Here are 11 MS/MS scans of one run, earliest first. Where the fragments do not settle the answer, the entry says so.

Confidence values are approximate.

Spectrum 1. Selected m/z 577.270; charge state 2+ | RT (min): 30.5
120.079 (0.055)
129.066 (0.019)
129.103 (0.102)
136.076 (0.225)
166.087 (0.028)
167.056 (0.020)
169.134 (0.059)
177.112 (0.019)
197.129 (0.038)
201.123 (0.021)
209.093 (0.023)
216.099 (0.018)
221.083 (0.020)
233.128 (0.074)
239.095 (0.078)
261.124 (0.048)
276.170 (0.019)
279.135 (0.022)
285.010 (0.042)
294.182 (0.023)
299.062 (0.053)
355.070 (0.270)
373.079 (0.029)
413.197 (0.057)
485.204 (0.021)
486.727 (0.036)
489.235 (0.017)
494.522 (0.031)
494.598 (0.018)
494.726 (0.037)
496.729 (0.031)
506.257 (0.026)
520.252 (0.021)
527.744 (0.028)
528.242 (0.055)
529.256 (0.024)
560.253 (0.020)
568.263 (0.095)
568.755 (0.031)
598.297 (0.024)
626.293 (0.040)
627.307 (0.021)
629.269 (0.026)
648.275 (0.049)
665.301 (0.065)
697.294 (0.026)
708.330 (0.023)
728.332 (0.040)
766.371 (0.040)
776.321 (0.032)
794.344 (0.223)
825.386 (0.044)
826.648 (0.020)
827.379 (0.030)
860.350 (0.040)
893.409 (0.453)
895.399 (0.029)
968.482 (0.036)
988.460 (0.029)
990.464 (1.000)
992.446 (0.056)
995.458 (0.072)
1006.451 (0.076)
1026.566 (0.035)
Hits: unidentified

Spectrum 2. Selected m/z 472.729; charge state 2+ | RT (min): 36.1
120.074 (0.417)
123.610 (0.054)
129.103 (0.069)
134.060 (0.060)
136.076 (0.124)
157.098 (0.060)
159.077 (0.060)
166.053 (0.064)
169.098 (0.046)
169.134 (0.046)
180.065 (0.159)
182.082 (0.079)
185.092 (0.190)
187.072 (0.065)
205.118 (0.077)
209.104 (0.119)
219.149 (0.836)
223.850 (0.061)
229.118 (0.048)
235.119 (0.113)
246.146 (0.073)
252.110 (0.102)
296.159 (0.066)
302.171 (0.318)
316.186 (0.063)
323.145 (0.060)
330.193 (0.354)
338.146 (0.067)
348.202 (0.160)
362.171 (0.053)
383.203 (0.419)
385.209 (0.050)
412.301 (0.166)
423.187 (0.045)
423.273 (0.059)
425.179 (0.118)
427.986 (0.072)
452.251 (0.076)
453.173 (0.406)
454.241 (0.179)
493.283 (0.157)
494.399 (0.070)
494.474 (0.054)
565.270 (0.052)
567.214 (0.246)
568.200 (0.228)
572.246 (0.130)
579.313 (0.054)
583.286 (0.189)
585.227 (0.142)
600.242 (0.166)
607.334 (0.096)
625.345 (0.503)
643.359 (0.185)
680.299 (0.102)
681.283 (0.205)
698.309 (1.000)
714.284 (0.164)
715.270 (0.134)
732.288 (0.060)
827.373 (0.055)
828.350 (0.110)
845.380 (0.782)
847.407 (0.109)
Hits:
1. VFDEAHNI - firm
PTMs: none
Ion assignments:
120.074 (0.417) "unknown"
123.610 (0.054) "unknown"
129.103 (0.069) "unknown"
134.060 (0.060) "unknown"
136.076 (0.124) "unknown"
157.098 (0.060) "unknown"
159.077 (0.060) "unknown"
166.053 (0.064) "unknown"
169.098 (0.046) "unknown"
169.134 (0.046) "unknown"
180.065 (0.159) "unknown"
182.082 (0.079) "unknown"
185.092 (0.190) "unknown"
187.072 (0.065) "unknown"
205.118 (0.077) "unknown"
209.104 (0.119) "unknown"
219.149 (0.836) "a2"
223.850 (0.061) "unknown"
229.118 (0.048) "y2-17"
235.119 (0.113) "unknown"
246.146 (0.073) "y2"
252.110 (0.102) "unknown"
296.159 (0.066) "unknown"
302.171 (0.318) "unknown"
316.186 (0.063) "unknown"
323.145 (0.060) "internal AHN"
330.193 (0.354) "unknown"
338.146 (0.067) "internal EAH"
348.202 (0.160) "unknown"
362.171 (0.053) "b3"
383.203 (0.419) "y3"
385.209 (0.050) "unknown"
412.301 (0.166) "unknown"
423.187 (0.045) "unknown"
423.273 (0.059) "unknown"
425.179 (0.118) "unknown"
427.986 (0.072) "unknown"
452.251 (0.076) "unknown"
453.173 (0.406) "internal DEAH"
454.241 (0.179) "y4"
493.283 (0.157) "unknown"
494.399 (0.070) "unknown"
494.474 (0.054) "unknown"
565.270 (0.052) "y5-18"
567.214 (0.246) "unknown"
568.200 (0.228) "unknown"
572.246 (0.130) "unknown"
579.313 (0.054) "unknown"
583.286 (0.189) "y5"
585.227 (0.142) "unknown"
600.242 (0.166) "unknown"
607.334 (0.096) "unknown"
625.345 (0.503) "unknown"
643.359 (0.185) "unknown"
680.299 (0.102) "y6-18"
681.283 (0.205) "y6-17"
698.309 (1.000) "y6"
714.284 (0.164) "unknown"
715.270 (0.134) "unknown"
732.288 (0.060) "unknown"
827.373 (0.055) "y7-18"
828.350 (0.110) "y7-17"
845.380 (0.782) "y7"
847.407 (0.109) "unknown"

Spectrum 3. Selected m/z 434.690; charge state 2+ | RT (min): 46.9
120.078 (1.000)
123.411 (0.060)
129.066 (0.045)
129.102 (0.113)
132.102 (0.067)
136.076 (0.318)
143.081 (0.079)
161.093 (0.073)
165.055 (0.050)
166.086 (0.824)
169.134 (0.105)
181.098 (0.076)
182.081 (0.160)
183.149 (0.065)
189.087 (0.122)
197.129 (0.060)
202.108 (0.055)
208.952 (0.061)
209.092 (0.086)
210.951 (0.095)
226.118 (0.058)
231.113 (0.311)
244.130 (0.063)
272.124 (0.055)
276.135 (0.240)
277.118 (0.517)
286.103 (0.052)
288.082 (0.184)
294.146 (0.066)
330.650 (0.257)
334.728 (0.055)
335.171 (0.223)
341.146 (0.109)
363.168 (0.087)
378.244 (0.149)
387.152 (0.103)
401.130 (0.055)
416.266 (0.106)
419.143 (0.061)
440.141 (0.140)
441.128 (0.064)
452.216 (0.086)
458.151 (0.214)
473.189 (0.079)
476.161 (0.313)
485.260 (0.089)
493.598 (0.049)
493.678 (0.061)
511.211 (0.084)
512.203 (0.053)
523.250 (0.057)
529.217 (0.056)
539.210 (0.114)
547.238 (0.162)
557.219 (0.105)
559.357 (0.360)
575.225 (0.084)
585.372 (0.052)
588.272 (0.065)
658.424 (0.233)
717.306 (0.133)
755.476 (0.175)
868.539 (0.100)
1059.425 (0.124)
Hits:
1. STDDGVQF - good
PTMs: none
Ion assignments:
120.078 (1.000) "unknown"
123.411 (0.060) "unknown"
129.066 (0.045) "unknown"
129.102 (0.113) "unknown"
132.102 (0.067) "unknown"
136.076 (0.318) "unknown"
143.081 (0.079) "unknown"
161.093 (0.073) "a2"
165.055 (0.050) "unknown"
166.086 (0.824) "y1"
169.134 (0.105) "unknown"
181.098 (0.076) "unknown"
182.081 (0.160) "unknown"
183.149 (0.065) "unknown"
189.087 (0.122) "b2"
197.129 (0.060) "unknown"
202.108 (0.055) "unknown"
208.952 (0.061) "unknown"
209.092 (0.086) "unknown"
210.951 (0.095) "unknown"
226.118 (0.058) "unknown"
231.113 (0.311) "unknown"
244.130 (0.063) "unknown"
272.124 (0.055) "internal DGV"
276.135 (0.240) "y2-18"
277.118 (0.517) "y2-17"
286.103 (0.052) "b3-18"
288.082 (0.184) "internal DDG"
294.146 (0.066) "y2"
330.650 (0.257) "unknown"
334.728 (0.055) "unknown"
335.171 (0.223) "unknown"
341.146 (0.109) "unknown"
363.168 (0.087) "unknown"
378.244 (0.149) "unknown"
387.152 (0.103) "internal DDGV"
401.130 (0.055) "b4-18"
416.266 (0.106) "unknown"
419.143 (0.061) "b4"
440.141 (0.140) "unknown"
441.128 (0.064) "unknown"
452.216 (0.086) "unknown"
458.151 (0.214) "b5-18"
473.189 (0.079) "unknown"
476.161 (0.313) "b5"
485.260 (0.089) "unknown"
493.598 (0.049) "unknown"
493.678 (0.061) "unknown"
511.211 (0.084) "unknown"
512.203 (0.053) "unknown"
523.250 (0.057) "unknown"
529.217 (0.056) "unknown"
539.210 (0.114) "unknown"
547.238 (0.162) "a6"
557.219 (0.105) "b6-18"
559.357 (0.360) "unknown"
575.225 (0.084) "b6"
585.372 (0.052) "unknown"
588.272 (0.065) "unknown"
658.424 (0.233) "unknown"
717.306 (0.133) "unknown"
755.476 (0.175) "unknown"
868.539 (0.100) "unknown"
1059.425 (0.124) "unknown"

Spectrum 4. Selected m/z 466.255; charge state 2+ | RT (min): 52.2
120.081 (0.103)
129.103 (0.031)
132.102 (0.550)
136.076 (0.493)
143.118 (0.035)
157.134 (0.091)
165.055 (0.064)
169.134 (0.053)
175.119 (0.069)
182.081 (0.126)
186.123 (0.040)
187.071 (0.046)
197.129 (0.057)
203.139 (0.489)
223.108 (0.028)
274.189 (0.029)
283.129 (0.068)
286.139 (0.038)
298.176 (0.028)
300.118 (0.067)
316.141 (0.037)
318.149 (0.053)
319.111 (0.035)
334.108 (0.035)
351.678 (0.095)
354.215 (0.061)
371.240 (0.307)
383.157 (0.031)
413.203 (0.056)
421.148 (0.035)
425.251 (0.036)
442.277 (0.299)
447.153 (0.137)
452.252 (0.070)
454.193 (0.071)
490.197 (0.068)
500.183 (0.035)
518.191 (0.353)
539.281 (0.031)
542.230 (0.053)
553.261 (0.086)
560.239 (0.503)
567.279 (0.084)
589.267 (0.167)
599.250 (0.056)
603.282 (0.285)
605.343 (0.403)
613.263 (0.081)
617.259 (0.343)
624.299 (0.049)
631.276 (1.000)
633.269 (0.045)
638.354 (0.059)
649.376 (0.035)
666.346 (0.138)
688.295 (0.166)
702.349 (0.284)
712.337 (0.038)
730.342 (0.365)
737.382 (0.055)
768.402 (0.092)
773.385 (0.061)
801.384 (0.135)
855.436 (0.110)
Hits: none found

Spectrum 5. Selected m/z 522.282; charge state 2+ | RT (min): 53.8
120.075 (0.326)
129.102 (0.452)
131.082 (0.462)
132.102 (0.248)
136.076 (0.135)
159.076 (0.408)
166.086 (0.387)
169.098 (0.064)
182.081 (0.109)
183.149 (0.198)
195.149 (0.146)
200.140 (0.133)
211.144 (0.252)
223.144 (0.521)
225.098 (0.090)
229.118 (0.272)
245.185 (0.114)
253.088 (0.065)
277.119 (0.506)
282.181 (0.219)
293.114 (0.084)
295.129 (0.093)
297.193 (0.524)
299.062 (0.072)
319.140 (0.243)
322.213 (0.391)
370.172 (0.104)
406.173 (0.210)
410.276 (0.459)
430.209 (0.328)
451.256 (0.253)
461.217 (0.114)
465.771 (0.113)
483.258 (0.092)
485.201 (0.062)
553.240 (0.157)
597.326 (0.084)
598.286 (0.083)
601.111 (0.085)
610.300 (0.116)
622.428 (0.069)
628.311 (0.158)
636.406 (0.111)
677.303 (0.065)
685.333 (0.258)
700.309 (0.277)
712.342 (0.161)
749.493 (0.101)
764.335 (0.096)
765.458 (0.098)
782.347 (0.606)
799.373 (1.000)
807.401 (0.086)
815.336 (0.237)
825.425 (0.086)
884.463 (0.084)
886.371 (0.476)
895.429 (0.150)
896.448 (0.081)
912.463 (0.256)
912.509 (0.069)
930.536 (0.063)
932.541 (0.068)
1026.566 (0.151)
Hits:
1. KWDPTGNLL - good
PTMs: none
Ion assignments:
120.075 (0.326) "unknown"
129.102 (0.452) "unknown"
131.082 (0.462) "unknown"
132.102 (0.248) "y1"
136.076 (0.135) "unknown"
159.076 (0.408) "unknown"
166.086 (0.387) "unknown"
169.098 (0.064) "unknown"
182.081 (0.109) "unknown"
183.149 (0.198) "unknown"
195.149 (0.146) "unknown"
200.140 (0.133) "unknown"
211.144 (0.252) "unknown"
223.144 (0.521) "unknown"
225.098 (0.090) "unknown"
229.118 (0.272) "unknown"
245.185 (0.114) "y2"
253.088 (0.065) "unknown"
277.119 (0.506) "unknown"
282.181 (0.219) "unknown"
293.114 (0.084) "unknown"
295.129 (0.093) "unknown"
297.193 (0.524) "unknown"
299.062 (0.072) "unknown"
319.140 (0.243) "unknown"
322.213 (0.391) "unknown"
370.172 (0.104) "internal PTGN"
406.173 (0.210) "unknown"
410.276 (0.459) "unknown"
430.209 (0.328) "b3"
451.256 (0.253) "unknown"
461.217 (0.114) "unknown"
465.771 (0.113) "unknown"
483.258 (0.092) "internal PTGNL"
485.201 (0.062) "unknown"
553.240 (0.157) "unknown"
597.326 (0.084) "y6-17"
598.286 (0.083) "unknown"
601.111 (0.085) "unknown"
610.300 (0.116) "b5-18"
622.428 (0.069) "unknown"
628.311 (0.158) "b5"
636.406 (0.111) "unknown"
677.303 (0.065) "unknown"
685.333 (0.258) "b6"
700.309 (0.277) "unknown"
712.342 (0.161) "unknown"
749.493 (0.101) "unknown"
764.335 (0.096) "unknown"
765.458 (0.098) "unknown"
782.347 (0.606) "b7-17"
799.373 (1.000) "b7"
807.401 (0.086) "unknown"
815.336 (0.237) "unknown"
825.425 (0.086) "unknown"
884.463 (0.084) "a8"
886.371 (0.476) "unknown"
895.429 (0.150) "b8-17"
896.448 (0.081) "unknown"
912.463 (0.256) "b8"
912.509 (0.069) "unknown"
930.536 (0.063) "unknown"
932.541 (0.068) "unknown"
1026.566 (0.151) "unknown"
Probably mixed in: SAADFFSHY, 2+, precursor 522.73. Ions: 159.076 b2; 182.081 y1; 319.140 y2; 406.173 y3; 553.240 y4; 700.309 y5; 815.336 y6; 886.371 y7

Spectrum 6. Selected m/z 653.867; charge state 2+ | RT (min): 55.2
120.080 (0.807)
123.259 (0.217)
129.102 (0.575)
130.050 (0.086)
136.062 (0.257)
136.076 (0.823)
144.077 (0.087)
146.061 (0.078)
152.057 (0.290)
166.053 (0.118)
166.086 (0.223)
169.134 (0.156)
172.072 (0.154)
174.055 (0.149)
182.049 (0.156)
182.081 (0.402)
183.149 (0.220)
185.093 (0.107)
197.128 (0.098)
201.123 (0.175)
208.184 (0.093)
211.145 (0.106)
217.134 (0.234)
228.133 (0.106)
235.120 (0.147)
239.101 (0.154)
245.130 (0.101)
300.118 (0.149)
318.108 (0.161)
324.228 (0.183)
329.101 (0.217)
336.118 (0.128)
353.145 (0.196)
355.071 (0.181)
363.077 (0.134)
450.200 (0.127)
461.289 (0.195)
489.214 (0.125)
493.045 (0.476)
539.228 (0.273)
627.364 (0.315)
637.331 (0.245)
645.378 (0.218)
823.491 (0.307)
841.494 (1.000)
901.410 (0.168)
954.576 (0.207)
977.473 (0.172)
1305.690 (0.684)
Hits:
1. HPIIPSPVINGY - firm
PTMs: none
Ion assignments:
120.080 (0.807) "unknown"
123.259 (0.217) "unknown"
129.102 (0.575) "unknown"
130.050 (0.086) "unknown"
136.062 (0.257) "unknown"
136.076 (0.823) "Imm-Y"
144.077 (0.087) "unknown"
146.061 (0.078) "unknown"
152.057 (0.290) "unknown"
166.053 (0.118) "unknown"
166.086 (0.223) "unknown"
169.134 (0.156) "unknown"
172.072 (0.154) "unknown"
174.055 (0.149) "unknown"
182.049 (0.156) "unknown"
182.081 (0.402) "y1"
183.149 (0.220) "unknown"
185.093 (0.107) "unknown"
197.128 (0.098) "unknown"
201.123 (0.175) "unknown"
208.184 (0.093) "unknown"
211.145 (0.106) "unknown"
217.134 (0.234) "unknown"
228.133 (0.106) "unknown"
235.120 (0.147) "b2"
239.101 (0.154) "y2"
245.130 (0.101) "unknown"
300.118 (0.149) "unknown"
318.108 (0.161) "unknown"
324.228 (0.183) "internal PII"
329.101 (0.217) "unknown"
336.118 (0.128) "y3-17"
353.145 (0.196) "y3"
355.071 (0.181) "unknown"
363.077 (0.134) "unknown"
450.200 (0.127) "unknown"
461.289 (0.195) "b4"
489.214 (0.125) "unknown"
493.045 (0.476) "unknown"
539.228 (0.273) "unknown"
627.364 (0.315) "b6-18"
637.331 (0.245) "unknown"
645.378 (0.218) "b6"
823.491 (0.307) "b8-18"
841.494 (1.000) "b8"
901.410 (0.168) "unknown"
954.576 (0.207) "b9"
977.473 (0.172) "unknown"
1305.690 (0.684) "unknown"

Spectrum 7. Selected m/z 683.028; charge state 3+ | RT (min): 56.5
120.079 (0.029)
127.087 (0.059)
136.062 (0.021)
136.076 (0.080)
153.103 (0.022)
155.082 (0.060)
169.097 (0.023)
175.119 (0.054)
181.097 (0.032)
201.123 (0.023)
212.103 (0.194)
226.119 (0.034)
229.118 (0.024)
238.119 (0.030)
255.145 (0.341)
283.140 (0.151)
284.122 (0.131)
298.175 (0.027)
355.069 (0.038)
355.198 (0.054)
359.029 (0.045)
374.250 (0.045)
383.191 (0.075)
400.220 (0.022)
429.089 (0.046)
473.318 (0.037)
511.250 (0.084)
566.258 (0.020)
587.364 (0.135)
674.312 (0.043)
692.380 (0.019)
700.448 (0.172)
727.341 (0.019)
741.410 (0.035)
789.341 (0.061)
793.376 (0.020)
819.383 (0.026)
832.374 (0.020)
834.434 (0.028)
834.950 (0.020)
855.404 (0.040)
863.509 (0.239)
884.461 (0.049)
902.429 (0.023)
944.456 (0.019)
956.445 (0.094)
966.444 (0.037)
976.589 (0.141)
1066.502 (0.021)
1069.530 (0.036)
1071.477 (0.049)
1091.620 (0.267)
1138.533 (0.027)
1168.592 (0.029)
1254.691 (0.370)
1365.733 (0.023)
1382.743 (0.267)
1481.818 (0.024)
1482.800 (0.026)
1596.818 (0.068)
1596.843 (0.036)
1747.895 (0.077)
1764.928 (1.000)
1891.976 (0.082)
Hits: unidentified

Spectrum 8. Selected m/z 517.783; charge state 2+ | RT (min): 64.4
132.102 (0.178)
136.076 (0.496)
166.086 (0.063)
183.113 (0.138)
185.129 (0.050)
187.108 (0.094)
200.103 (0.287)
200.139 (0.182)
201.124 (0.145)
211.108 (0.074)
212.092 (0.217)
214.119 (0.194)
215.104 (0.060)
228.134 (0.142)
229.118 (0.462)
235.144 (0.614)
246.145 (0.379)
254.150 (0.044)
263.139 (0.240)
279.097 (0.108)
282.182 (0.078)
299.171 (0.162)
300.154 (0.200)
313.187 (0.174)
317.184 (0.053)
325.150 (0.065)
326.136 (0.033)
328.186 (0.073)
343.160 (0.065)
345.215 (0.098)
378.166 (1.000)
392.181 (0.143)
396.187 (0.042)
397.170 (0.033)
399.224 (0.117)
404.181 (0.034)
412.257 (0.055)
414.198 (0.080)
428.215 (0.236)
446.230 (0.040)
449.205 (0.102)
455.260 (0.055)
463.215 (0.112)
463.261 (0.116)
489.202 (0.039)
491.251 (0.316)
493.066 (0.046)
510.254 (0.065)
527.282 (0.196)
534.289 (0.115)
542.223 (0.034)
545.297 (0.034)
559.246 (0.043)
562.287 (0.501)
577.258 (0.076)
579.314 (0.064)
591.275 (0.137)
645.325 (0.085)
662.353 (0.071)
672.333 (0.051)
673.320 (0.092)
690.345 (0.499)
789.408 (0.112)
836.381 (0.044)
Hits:
1. VYDIAQVNL - firm
PTMs: none
Ion assignments:
132.102 (0.178) "y1"
136.076 (0.496) "Imm-Y"
166.086 (0.063) "unknown"
183.113 (0.138) "unknown"
185.129 (0.050) "internal IA"
187.108 (0.094) "unknown"
200.103 (0.287) "internal AQ"
200.139 (0.182) "unknown"
201.124 (0.145) "unknown"
211.108 (0.074) "unknown"
212.092 (0.217) "unknown"
214.119 (0.194) "internal VN"
215.104 (0.060) "unknown"
228.134 (0.142) "y2-18"
229.118 (0.462) "y2-17"
235.144 (0.614) "a2"
246.145 (0.379) "y2"
254.150 (0.044) "unknown"
263.139 (0.240) "b2"
279.097 (0.108) "internal YD"
282.182 (0.078) "unknown"
299.171 (0.162) "internal AQV"
300.154 (0.200) "internal DIA"
313.187 (0.174) "internal IAQ"
317.184 (0.053) "unknown"
325.150 (0.065) "unknown"
326.136 (0.033) "unknown"
328.186 (0.073) "y3-17"
343.160 (0.065) "unknown"
345.215 (0.098) "y3"
378.166 (1.000) "b3"
392.181 (0.143) "internal YDI"
396.187 (0.042) "unknown"
397.170 (0.033) "unknown"
399.224 (0.117) "unknown"
404.181 (0.034) "unknown"
412.257 (0.055) "internal IAQV"
414.198 (0.080) "unknown"
428.215 (0.236) "internal DIAQ"
446.230 (0.040) "unknown"
449.205 (0.102) "unknown"
455.260 (0.055) "y4-18"
463.215 (0.112) "internal YDIA"
463.261 (0.116) "unknown"
489.202 (0.039) "unknown"
491.251 (0.316) "b4"
493.066 (0.046) "unknown"
510.254 (0.065) "unknown"
527.282 (0.196) "y5-17"
534.289 (0.115) "a5"
542.223 (0.034) "unknown"
545.297 (0.034) "unknown"
559.246 (0.043) "unknown"
562.287 (0.501) "b5"
577.258 (0.076) "unknown"
579.314 (0.064) "unknown"
591.275 (0.137) "unknown"
645.325 (0.085) "unknown"
662.353 (0.071) "a6"
672.333 (0.051) "b6-18"
673.320 (0.092) "b6-17"
690.345 (0.499) "b6"
789.408 (0.112) "b7"
836.381 (0.044) "unknown"

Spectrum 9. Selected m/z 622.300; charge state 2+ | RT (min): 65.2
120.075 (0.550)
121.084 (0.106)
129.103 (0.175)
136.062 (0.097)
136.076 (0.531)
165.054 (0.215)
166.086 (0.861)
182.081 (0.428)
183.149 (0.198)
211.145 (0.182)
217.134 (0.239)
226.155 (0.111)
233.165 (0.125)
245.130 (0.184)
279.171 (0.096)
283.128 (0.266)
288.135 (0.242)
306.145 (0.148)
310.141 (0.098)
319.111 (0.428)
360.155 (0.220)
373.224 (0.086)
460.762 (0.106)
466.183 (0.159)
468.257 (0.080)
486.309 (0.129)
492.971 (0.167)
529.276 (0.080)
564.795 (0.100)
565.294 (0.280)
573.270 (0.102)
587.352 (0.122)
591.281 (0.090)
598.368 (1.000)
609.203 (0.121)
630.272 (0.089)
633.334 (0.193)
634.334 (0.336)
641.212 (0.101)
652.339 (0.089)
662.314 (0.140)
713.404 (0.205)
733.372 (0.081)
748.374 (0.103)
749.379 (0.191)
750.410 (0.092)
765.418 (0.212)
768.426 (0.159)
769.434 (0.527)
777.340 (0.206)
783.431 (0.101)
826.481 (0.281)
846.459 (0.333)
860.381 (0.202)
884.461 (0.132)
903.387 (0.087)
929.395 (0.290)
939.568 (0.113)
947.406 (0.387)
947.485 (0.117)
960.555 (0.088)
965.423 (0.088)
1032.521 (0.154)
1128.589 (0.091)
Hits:
1. FPSSATADTSIF - firm
PTMs: none
Ion assignments:
120.075 (0.550) "unknown"
121.084 (0.106) "unknown"
129.103 (0.175) "unknown"
136.062 (0.097) "unknown"
136.076 (0.531) "unknown"
165.054 (0.215) "unknown"
166.086 (0.861) "y1"
182.081 (0.428) "unknown"
183.149 (0.198) "unknown"
211.145 (0.182) "unknown"
217.134 (0.239) "a2"
226.155 (0.111) "unknown"
233.165 (0.125) "unknown"
245.130 (0.184) "b2"
279.171 (0.096) "y2"
283.128 (0.266) "unknown"
288.135 (0.242) "unknown"
306.145 (0.148) "unknown"
310.141 (0.098) "unknown"
319.111 (0.428) "unknown"
360.155 (0.220) "unknown"
373.224 (0.086) "unknown"
460.762 (0.106) "unknown"
466.183 (0.159) "unknown"
468.257 (0.080) "unknown"
486.309 (0.129) "unknown"
492.971 (0.167) "unknown"
529.276 (0.080) "unknown"
564.795 (0.100) "unknown"
565.294 (0.280) "unknown"
573.270 (0.102) "b6-18"
587.352 (0.122) "unknown"
591.281 (0.090) "b6"
598.368 (1.000) "unknown"
609.203 (0.121) "unknown"
630.272 (0.089) "unknown"
633.334 (0.193) "unknown"
634.334 (0.336) "unknown"
641.212 (0.101) "unknown"
652.339 (0.089) "unknown"
662.314 (0.140) "b7"
713.404 (0.205) "unknown"
733.372 (0.081) "unknown"
748.374 (0.103) "unknown"
749.379 (0.191) "unknown"
750.410 (0.092) "unknown"
765.418 (0.212) "unknown"
768.426 (0.159) "unknown"
769.434 (0.527) "unknown"
777.340 (0.206) "b8"
783.431 (0.101) "unknown"
826.481 (0.281) "unknown"
846.459 (0.333) "unknown"
860.381 (0.202) "b9-18"
884.461 (0.132) "unknown"
903.387 (0.087) "unknown"
929.395 (0.290) "unknown"
939.568 (0.113) "unknown"
947.406 (0.387) "b10-18"
947.485 (0.117) "unknown"
960.555 (0.088) "unknown"
965.423 (0.088) "b10"
1032.521 (0.154) "unknown"
1128.589 (0.091) "unknown"

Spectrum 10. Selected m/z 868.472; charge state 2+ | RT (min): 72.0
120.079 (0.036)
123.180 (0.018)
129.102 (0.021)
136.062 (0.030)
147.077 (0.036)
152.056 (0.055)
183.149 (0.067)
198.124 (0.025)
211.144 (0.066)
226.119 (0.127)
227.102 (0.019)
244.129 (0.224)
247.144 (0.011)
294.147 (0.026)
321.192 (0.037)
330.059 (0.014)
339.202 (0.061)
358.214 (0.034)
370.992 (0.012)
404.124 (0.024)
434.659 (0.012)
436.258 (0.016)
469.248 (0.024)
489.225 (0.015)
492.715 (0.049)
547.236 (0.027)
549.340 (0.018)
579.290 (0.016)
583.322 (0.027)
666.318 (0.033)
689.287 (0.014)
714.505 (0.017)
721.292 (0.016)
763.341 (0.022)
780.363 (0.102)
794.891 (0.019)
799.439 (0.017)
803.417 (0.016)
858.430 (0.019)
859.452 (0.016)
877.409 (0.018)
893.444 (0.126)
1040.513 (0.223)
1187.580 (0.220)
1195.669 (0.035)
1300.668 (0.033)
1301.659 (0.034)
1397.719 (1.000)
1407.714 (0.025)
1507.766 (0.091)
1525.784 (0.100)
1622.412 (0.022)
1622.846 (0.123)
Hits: no reliable match

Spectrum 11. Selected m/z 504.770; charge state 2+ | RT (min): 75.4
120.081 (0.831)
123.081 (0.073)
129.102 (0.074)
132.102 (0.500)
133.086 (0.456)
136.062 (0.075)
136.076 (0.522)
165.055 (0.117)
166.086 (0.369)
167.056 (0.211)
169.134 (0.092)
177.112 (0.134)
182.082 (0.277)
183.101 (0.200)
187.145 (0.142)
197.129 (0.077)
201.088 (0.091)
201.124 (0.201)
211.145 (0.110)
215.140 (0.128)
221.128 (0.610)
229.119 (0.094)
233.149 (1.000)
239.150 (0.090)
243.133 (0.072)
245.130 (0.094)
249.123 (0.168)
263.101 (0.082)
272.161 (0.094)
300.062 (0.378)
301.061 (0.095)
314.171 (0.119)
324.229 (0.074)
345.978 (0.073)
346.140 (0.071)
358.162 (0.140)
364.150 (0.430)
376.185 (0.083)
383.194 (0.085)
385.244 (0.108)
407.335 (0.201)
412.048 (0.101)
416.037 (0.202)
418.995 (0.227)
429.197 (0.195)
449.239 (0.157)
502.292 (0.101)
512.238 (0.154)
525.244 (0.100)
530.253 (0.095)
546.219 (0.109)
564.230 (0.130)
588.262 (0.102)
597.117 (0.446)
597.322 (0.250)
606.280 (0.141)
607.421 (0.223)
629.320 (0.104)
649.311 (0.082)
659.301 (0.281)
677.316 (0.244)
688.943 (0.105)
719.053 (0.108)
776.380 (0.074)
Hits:
1. TFDIEAVTL - good
PTMs: none
Ion assignments:
120.081 (0.831) "Imm-F"
123.081 (0.073) "unknown"
129.102 (0.074) "unknown"
132.102 (0.500) "y1"
133.086 (0.456) "unknown"
136.062 (0.075) "unknown"
136.076 (0.522) "unknown"
165.055 (0.117) "unknown"
166.086 (0.369) "unknown"
167.056 (0.211) "unknown"
169.134 (0.092) "unknown"
177.112 (0.134) "unknown"
182.082 (0.277) "unknown"
183.101 (0.200) "unknown"
187.145 (0.142) "unknown"
197.129 (0.077) "unknown"
201.088 (0.091) "unknown"
201.124 (0.201) "unknown"
211.145 (0.110) "unknown"
215.140 (0.128) "y2-18"
221.128 (0.610) "a2"
229.119 (0.094) "unknown"
233.149 (1.000) "y2"
239.150 (0.090) "unknown"
243.133 (0.072) "unknown"
245.130 (0.094) "unknown"
249.123 (0.168) "b2"
263.101 (0.082) "unknown"
272.161 (0.094) "internal AVT"
300.062 (0.378) "unknown"
301.061 (0.095) "unknown"
314.171 (0.119) "internal IEA"
324.229 (0.074) "unknown"
345.978 (0.073) "unknown"
346.140 (0.071) "b3-18"
358.162 (0.140) "internal DIE"
364.150 (0.430) "b3"
376.185 (0.083) "internal FDI"
383.194 (0.085) "unknown"
385.244 (0.108) "y4-18"
407.335 (0.201) "unknown"
412.048 (0.101) "unknown"
416.037 (0.202) "unknown"
418.995 (0.227) "unknown"
429.197 (0.195) "internal DIEA"
449.239 (0.157) "unknown"
502.292 (0.101) "unknown"
512.238 (0.154) "unknown"
525.244 (0.100) "unknown"
530.253 (0.095) "unknown"
546.219 (0.109) "unknown"
564.230 (0.130) "unknown"
588.262 (0.102) "b5-18"
597.117 (0.446) "unknown"
597.322 (0.250) "unknown"
606.280 (0.141) "b5"
607.421 (0.223) "unknown"
629.320 (0.104) "unknown"
649.311 (0.082) "unknown"
659.301 (0.281) "b6-18"
677.316 (0.244) "b6"
688.943 (0.105) "unknown"
719.053 (0.108) "unknown"
776.380 (0.074) "b7"

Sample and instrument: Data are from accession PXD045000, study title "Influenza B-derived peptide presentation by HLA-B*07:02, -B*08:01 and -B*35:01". Sample: Homo sapiens. Sample conditions: strain: C1R.B*35:01; material: B-lymphoblastoid cells; genotype: transfected with HLA-B*35:01; treatment: uninfected; extract: HLA class I peptides immunopurified with W6/32 antibody; fraction: pool 3. Take into account that no protease digestion was applied to these peptides. Source instrument: Q Exactive.